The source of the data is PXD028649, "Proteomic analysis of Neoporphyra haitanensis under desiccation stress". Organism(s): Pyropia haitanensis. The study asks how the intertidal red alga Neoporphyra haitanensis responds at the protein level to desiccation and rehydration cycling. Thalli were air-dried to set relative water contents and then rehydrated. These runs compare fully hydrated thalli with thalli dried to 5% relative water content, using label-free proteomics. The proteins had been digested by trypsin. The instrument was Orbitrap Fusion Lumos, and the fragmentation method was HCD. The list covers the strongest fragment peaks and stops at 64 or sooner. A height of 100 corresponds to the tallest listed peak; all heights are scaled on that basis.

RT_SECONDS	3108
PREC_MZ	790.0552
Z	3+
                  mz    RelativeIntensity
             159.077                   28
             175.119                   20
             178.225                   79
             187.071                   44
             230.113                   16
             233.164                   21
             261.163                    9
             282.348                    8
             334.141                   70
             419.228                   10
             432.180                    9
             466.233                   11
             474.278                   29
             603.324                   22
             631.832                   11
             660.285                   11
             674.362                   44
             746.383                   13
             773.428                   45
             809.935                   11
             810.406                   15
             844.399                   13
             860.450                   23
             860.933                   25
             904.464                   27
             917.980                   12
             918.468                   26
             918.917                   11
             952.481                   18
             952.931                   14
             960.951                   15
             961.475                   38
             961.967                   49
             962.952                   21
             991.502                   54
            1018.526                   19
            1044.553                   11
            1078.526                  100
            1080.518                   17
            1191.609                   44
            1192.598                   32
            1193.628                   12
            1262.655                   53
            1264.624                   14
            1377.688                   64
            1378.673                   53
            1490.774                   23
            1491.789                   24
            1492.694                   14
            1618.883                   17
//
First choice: GEFLSNTQ(+0.98)LDALSSMVAEGNKR
Match confidence: likely
Could also be: GEFLSN(+0.98)TQLDALSSMVAEGNKR, long shot
Too few site-determining ions to place the modification firmly.
Precursor neutral mass: 2367.144 Da
Annotation (top candidate): 159.077 a2 | 175.119 y1 | 187.071 b2 | 334.141 b3 | 474.278 y4 | 603.324 y5 | 631.832 y12^2+ | 674.362 y6 | 773.428 y7 | 810.406 y15^2+ | 860.933 y16^2+ | 904.464 y8 | 952.481 y18-18^2+ | 961.475 y18^2+ | 991.502 y9 | 1078.526 y10 | 1191.609 y11 | 1262.655 y12 | 1377.688 y13 | 1490.774 y14 | 1491.789 y14 M+1